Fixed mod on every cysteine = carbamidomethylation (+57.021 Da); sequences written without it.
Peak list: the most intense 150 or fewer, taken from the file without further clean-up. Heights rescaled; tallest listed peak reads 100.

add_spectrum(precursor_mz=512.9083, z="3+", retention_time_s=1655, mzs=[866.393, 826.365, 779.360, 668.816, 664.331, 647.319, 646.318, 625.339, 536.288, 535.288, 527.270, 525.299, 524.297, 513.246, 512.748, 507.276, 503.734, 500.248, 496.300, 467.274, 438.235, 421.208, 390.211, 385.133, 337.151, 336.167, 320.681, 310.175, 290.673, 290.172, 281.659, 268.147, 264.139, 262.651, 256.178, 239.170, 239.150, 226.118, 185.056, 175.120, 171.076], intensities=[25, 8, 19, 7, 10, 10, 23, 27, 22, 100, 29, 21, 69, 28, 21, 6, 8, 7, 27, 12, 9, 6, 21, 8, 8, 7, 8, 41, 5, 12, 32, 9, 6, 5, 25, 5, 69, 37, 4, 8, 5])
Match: VRPNGM(ox)SDEPQYK (high, 99%)
PTMs: oxidation on M6 | Chemical formula: C64H101N19O23S | Precursor error: -0.5 ppm | Matched intensity: 67% | Bond coverage: 9 of 12 | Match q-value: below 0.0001 | From protein: Multidrug resistance protein MexB (mexB, P52002) | Precursor neutral mass: 1535.703 Da | Order taken from the database: V1-R2, P3-N4, Y12-K13
Explained peaks: y(2) at 310.175; y(3) at 438.235; y(4) at 535.288; y(4)²⁺ at 268.147; y(5) at 664.331; y(6) at 779.360; y(7) at 866.393; b(2) at 256.178; b(4) at 467.274; b(5) at 524.297; b(5)²⁺ at 262.651; b(6)²⁺ at 336.167; y(3)-NH3 at 421.208; y(5)-H2O at 646.318; b(2)-NH3 at 239.150; a(5) at 496.300; PQ internal at 226.118; b(5) isotope at 525.299; y(4) isotope at 536.288; y(5)-H2O isotope at 647.319

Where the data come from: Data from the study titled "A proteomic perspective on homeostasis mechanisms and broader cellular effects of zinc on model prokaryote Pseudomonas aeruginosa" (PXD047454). Sampled organism(s): Pseudomonas aeruginosa PAO1. Sample details: material: cells; medium: M9 minimal medium; time: 16 h (mid-log phase). Cleavage enzyme: trypsin. Recorded on Q Exactive.